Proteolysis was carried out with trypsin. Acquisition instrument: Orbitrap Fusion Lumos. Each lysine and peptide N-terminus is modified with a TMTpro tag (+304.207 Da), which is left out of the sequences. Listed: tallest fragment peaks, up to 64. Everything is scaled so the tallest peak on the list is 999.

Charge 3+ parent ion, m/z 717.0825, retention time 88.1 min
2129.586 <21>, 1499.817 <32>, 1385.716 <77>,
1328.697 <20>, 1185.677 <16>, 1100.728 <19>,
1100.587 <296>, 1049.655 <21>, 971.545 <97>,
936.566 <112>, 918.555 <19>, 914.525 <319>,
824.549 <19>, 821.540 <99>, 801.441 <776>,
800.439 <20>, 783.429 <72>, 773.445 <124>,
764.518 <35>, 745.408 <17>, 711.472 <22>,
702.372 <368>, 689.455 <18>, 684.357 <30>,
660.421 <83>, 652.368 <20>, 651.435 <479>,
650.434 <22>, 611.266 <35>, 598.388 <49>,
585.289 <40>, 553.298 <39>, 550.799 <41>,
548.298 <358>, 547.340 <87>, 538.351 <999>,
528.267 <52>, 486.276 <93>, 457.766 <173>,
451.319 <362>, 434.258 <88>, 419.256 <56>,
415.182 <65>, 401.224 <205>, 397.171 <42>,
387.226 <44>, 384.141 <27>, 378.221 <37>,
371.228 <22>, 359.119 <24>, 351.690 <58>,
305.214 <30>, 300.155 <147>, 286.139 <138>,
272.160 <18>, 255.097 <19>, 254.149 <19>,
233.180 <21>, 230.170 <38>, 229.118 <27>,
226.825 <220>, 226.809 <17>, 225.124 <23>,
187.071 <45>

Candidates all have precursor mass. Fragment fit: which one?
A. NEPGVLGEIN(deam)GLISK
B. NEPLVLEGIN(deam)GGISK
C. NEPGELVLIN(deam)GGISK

Selected: A, NEPGVLGEIN(deam)GLISK.

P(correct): 0.99
Assigned peaks: 187.07 internal-GE | 229.12 internal-IN(deam) | 254.15 internal-PGV | 286.14 internal-IN(deam)G | 300.16 internal-LGE | 305.21 cleaved tag | 371.23 internal-GLIS | 415.18 internal-GEIN(deam) | 419.26 b_1 | 451.32 y_1 | 538.35 y_2 | 548.30 b_2 | 553.30 internal-PGVLGE | 651.44 y_3 | 684.36 b_4-H2O | 702.37 b_4 | 764.52 y_4 | 773.45 a_5 | 783.43 b_5-H2O | 801.44 b_5 | 821.54 y_5 | 914.53 b_6 | 918.56 y_6-H2O | 936.57 y_6 | 971.55 b_7 | 1049.66 y_7 | 1100.59 b_8 | 1328.70 b_10 | 1385.72 b_11